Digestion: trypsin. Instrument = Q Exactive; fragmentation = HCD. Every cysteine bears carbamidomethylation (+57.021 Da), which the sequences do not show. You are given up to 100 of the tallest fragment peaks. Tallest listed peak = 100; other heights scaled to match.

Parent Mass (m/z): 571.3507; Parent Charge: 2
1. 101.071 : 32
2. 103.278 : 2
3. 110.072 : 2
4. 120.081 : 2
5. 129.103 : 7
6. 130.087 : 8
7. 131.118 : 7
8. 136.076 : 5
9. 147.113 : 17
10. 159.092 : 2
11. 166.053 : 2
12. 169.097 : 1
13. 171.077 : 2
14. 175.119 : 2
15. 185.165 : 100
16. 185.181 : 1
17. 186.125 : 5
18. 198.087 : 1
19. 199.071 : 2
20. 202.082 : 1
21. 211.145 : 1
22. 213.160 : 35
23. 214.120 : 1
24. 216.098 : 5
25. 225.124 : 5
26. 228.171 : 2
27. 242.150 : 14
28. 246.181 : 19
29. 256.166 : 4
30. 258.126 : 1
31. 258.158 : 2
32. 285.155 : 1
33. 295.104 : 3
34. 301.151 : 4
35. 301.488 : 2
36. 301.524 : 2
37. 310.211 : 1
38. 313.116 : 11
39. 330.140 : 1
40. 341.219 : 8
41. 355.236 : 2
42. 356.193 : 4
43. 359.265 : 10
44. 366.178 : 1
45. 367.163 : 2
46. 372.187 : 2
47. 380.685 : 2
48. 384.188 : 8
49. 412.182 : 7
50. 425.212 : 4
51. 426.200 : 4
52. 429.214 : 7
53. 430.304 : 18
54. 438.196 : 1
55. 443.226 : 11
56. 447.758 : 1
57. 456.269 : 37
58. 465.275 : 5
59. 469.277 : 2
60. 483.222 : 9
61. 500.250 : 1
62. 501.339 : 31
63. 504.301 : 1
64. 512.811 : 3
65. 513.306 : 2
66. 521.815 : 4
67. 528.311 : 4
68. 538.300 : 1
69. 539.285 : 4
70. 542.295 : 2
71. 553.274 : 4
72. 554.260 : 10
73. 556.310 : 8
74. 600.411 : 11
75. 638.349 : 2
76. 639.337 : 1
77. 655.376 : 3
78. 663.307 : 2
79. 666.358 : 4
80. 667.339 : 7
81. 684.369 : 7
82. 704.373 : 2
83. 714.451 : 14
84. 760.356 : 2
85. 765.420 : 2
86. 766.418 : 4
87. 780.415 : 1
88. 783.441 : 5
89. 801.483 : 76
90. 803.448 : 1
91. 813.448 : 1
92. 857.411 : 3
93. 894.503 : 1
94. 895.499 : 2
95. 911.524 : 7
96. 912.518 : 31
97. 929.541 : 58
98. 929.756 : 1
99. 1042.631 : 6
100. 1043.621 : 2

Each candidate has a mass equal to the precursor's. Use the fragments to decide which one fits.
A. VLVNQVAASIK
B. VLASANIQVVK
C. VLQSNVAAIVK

Select C (VLQSNVAAIVK).

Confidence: 0.99
Labelled peaks: {"147.113": "y1", "246.181": "y2", "359.265": "y3", "430.304": "y4", "501.339": "y5", "600.411": "y6", "714.451": "y7", "801.483": "y8", "929.541": "y9", "465.275": "y9^2+", "1042.631": "y10", "521.815": "y10^2+", "213.160": "b2", "341.219": "b3", "542.295": "b5", "783.441": "b8", "129.103": "y1-18", "130.087": "y1-17", "228.171": "y2-18", "911.524": "y9-18", "912.518": "y9-17", "456.269": "y9-18^2+", "512.811": "y10-18^2+", "513.306": "y10-17^2+", "765.420": "b8-18", "185.165": "a2", "186.125": "NV-28 internal", "198.087": "QS-18 internal", "202.082": "SN internal", "214.120": "NV internal", "216.098": "QS internal", "242.150": "LQ internal", "256.166": "AAI internal", "285.155": "NVA internal", "301.151": "SNV internal", "330.140": "QSN internal", "355.236": "VAAI internal", "356.193": "NVAA internal", "372.187": "SNVA internal", "443.226": "LQSN internal", "101.071": "imm. Q"}